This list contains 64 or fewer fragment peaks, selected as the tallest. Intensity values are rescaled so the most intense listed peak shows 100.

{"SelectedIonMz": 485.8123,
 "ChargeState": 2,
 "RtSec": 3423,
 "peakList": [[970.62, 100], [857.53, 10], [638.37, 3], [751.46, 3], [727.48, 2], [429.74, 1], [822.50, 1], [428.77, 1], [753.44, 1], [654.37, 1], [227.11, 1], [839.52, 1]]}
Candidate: SRIARALAL
Chance of being right: 0.90
Modified residues: none
Monoisotopic mass: 969.6083 Da
Mass error: +1.7 ppm
Backbone bonds with an ion: 2 of 8
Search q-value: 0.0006
Protein match: CCN family member 1 (CCN1, O00622)
Observed mass: 969.610 Da
Order taken from the database: S1-R2, I3-A8
Marked peaks: {"227.11": "b2-NH3", "638.37": "b6-NH3", "727.48": "y7", "751.46": "b7-NH3", "822.50": "b8-NH3", "839.52": "b8", "970.62": "parent"}

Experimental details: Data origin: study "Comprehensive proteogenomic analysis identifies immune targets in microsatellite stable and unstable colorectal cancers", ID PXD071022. Taxonomy: Homo sapiens. The sample: material: primary tumor tissue (colon); clinical group: colorectal adenocarcinoma; extract: HLA class I peptides (W6/32 immunoprecipitation). Enzyme field: none; sample not digested. Recorded on Orbitrap Ascend.